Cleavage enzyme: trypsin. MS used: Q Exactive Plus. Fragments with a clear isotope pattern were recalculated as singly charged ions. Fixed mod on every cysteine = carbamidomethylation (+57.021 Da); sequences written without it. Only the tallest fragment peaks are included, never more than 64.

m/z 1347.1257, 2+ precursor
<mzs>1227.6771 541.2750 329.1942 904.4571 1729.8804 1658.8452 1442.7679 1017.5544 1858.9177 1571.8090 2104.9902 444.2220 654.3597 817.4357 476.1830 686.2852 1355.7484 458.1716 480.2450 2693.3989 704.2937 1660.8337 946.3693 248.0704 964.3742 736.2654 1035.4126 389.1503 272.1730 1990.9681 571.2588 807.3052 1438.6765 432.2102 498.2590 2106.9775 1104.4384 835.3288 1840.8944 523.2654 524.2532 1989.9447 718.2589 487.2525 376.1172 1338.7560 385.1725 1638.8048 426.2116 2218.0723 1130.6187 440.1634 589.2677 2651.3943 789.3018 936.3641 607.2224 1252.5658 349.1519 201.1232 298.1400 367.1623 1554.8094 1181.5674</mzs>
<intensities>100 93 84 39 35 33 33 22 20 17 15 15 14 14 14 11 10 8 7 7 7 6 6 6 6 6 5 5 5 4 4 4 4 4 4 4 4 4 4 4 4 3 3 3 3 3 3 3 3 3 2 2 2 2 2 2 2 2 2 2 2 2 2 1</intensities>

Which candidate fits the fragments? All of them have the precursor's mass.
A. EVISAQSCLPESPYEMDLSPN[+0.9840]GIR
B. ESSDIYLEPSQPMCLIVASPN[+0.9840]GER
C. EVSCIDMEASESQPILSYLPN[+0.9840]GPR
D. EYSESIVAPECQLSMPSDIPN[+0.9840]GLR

EVSCIDMEASESQPILSYLPN[+0.9840]GPR, labeled C. b and y ions that find a matching peak: 0 for A, 1 for B, 22 for C and 0 for D.

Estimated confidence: confident
Identified fragments: 201.1232 -> a2 | 248.0704 -> int. SC | 272.1730 -> y2 | 298.1400 -> b3-H2O | 329.1942 -> y3 | 367.1623 -> int. PN[+0.9840]GP | 376.1172 -> int. DME | 389.1503 -> int. CID | 426.2116 -> y4-H2O | 444.2220 -> y4 | 458.1716 -> b4-H2O | 476.1830 -> b4 | 524.2532 -> y5-NH3 | 541.2750 -> y5 | 571.2588 -> b5-H2O | 589.2677 -> b5 | 654.3597 -> y6 | 686.2852 -> b6-H2O | 704.2937 -> b6 | 835.3288 -> b7 | 904.4571 -> y8 | 946.3693 -> b8-H2O | 964.3742 -> b8 | 1035.4126 -> b9 | 1104.4384 -> b10-H2O | 1130.6187 -> y10 | 1227.6771 -> y11 | 1355.7484 -> y12 | 1442.7679 -> y13 | 1571.8090 -> y14 | 1658.8452 -> y15 | 1729.8804 -> y16 | 1858.9177 -> y17 | 2104.9902 -> y19 | 2218.0723 -> y20